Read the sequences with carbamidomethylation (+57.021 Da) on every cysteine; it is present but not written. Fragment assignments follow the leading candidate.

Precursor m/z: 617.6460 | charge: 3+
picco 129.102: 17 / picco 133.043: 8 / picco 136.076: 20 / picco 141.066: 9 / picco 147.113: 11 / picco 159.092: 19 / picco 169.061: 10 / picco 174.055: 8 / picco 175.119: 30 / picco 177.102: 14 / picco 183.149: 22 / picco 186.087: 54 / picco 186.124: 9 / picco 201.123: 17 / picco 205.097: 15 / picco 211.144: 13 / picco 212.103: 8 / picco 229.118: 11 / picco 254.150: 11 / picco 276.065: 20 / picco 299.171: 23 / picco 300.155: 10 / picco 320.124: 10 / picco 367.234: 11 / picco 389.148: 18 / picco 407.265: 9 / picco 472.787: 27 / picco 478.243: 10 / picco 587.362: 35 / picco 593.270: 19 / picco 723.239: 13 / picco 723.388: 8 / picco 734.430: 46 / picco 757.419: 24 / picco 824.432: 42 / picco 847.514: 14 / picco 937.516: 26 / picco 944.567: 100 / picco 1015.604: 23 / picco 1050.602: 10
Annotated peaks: {"y1 +R": 175.119, "y5": 587.362, "y6 +F": 734.430, "y7 +L": 847.514, "y8 +P": 944.567, "y8^2": 472.787, "y9 +A": 1015.604, "b2 +FG": 205.097, "b3 +D": 320.124, "b7": 723.239, "a2": 177.102, "internal PL-CO": 183.149, "internal DL-CO": 201.123, "internal PL": 211.144, "internal DL": 229.118, "internal CD": 276.065, "internal DLA": 300.155, "internal CDL": 389.148, "imm. C(cam)": 133.043}
Hits:
1) FGDGACDLAPLFGLNKR	very high
Chemical formula: C82H127N23O24S
Calculated mass: 1849.9145 Da
Error: +0.9 ppm
Bonds covered: 9 of 16
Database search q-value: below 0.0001
Observed mass: 1849.916 Da

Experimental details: Sampled organism(s): Aliivibrio salmonicida LFI1238. The sample: strain: LFI1238; medium: minimal medium with 1% beta-chitin as sole carbon source; time: mid-exponential phase. The protein sample was treated with trypsin for digestion. Run on Q Exactive, fragmented with HCD.